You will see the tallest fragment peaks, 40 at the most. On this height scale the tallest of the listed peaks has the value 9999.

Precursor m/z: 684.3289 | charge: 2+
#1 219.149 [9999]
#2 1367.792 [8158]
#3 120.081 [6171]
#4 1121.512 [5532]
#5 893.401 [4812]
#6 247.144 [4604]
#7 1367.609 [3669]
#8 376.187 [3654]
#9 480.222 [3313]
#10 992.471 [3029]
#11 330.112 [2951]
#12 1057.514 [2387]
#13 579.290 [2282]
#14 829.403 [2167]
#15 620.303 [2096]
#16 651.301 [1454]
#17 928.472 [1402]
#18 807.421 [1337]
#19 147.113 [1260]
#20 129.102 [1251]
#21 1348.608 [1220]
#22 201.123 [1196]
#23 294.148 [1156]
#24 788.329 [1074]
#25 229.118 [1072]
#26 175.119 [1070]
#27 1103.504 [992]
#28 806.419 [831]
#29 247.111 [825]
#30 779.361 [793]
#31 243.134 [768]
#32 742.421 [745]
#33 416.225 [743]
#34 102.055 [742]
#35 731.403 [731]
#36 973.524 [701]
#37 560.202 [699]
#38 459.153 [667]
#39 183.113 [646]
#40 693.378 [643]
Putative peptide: FVEVNQDELM[Oxidation]K
How sure: 0.99
Mods: oxidation on M10
Molecular formula: C59H94N14O21S
Calculated mass: 1366.6439 Da
Precursor error: -0.5 ppm
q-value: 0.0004
Labelled peaks:
y1: 147.113
y2: 294.148
y5: 651.301
y6: 779.361
y7: 893.401
y8: 992.471
y9: 1121.512
b2: 247.144
b3: 376.187
y1-H2O: 129.102
y7-CH4SO: 829.403
y8-CH4SO: 928.472
y9-CH4SO: 1057.514
y9-H2O: 1103.504
a2: 219.149
internal VE-CO: 201.123
internal VE: 229.118
internal EL: 243.134
imm E: 102.055
imm F: 120.081

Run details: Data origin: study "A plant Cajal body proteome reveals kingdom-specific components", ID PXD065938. The biological material was derived from Nicotiana benthamiana. Conditions of this sample: material: leaf nuclear fractions and isolated Cajal bodies; extract: fluorescence-activated sorted nuclei and particles, crosslink reversed; method: label-free, Orbitrap Exploris 480, top20 HCD; pooled peak list. The protease here was trypsin. Peaks come from MaxQuant's processed lists, in which most multiply charged fragments are given as 1+.